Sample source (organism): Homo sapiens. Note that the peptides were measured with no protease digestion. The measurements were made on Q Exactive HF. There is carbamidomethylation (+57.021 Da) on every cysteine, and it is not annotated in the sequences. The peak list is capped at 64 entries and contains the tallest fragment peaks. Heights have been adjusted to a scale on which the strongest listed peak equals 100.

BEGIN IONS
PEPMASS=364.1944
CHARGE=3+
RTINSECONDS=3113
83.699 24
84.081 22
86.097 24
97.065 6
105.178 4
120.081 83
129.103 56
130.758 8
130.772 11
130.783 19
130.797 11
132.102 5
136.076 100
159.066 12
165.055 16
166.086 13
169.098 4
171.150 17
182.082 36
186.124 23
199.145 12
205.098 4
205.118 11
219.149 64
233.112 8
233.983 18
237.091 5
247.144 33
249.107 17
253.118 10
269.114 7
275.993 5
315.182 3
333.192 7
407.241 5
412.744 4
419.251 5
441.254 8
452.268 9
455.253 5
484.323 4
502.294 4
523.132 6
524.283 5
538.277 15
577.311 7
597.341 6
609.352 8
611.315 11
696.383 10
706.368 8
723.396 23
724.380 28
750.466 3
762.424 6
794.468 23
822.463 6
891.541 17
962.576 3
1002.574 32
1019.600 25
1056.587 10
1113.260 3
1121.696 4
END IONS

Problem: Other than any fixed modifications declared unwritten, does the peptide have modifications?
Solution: No.

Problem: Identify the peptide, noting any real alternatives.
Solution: GKFFSRVSY
Certainty: near certain, 99%
Lower-ranked matches: n/a

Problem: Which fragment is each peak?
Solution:
- y1 +Y, 182.08
- y2 +S, 269.11
- y4 +RV, 524.28
- y5 +S, 611.32
- b2 +GK, 186.12
- b3 +F, 333.19
- b6 +FSR, 723.40
- b7 +V, 822.46
- b8²⁺ +S, 455.25
- b2-NH3, 169.10
- b3-H2O, 315.18
- b6-NH3, 706.37
- a7, 794.47
- FFSR internal, 538.28
- immonium K-NH3, 84.08
- immonium F, 120.08
- immonium Y, 136.08

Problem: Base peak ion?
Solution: m/z 136.076 is immonium Y: the immonium ion of tyrosine.

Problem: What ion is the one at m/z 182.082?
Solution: The ion y1 gives the peak at m/z 182.082; it corresponds to the last residue (Y), charge 1+.

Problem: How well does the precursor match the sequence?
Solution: Since the calculated m/z is 364.1942, the error works out to +0.6 ppm.